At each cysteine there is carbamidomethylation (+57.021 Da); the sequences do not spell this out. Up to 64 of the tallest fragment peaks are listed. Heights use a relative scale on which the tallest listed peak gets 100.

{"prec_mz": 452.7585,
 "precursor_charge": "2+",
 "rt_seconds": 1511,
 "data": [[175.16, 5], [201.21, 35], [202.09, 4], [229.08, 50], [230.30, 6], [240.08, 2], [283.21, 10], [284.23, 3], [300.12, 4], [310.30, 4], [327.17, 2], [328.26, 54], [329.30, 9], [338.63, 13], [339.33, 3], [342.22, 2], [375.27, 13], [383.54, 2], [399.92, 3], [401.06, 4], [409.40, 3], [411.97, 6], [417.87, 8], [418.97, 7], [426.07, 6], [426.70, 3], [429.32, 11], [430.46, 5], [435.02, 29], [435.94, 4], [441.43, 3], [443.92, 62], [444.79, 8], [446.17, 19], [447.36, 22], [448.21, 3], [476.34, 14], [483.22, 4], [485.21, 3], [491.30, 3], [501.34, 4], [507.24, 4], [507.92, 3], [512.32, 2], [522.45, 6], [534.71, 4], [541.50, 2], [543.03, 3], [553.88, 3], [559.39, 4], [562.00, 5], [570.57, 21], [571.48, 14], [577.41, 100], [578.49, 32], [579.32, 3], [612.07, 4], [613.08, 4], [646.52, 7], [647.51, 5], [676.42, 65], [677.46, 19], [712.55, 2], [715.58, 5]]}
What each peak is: 577.41 [y5]; 676.42 [y6]; 443.92 [p-18^2+]; 328.26 [b3]; 229.08 [b2]; 201.21 [a2]; 578.49 [y5 isotope]; 677.46 [y6 isotope]; 476.34 [y4]; 338.63 [y6^2+]; 375.27 [y3]; 429.32 [b4]; 175.16 [y1]; 310.30 [b3-18]; 559.39 [y5-18]; 512.32 [b5-18]
Possible identities:
- DLVTTSIR: secure, 99%
Formula: C38H69N11O14 | Calculated monoisotopic mass: 903.5025 Da | Precursor mass error: -0.1 ppm | Matched intensity: 63% | Cleavages seen: 5 of 7 | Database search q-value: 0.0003

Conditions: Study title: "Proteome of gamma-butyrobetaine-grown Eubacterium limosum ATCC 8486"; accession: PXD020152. Organism: Eubacterium limosum. The sample: strain: ATCC 8486; genome: CP019962.1; material: cells; treatment: gamma-butyrobetaine as growth substrate; dose: 50 mM; medium: defined anaerobic low salt medium. Peptides were generated by digestion with trypsin. MS used: Orbitrap Fusion. Fragment masses are of low resolution, good to about 0.5 m/z.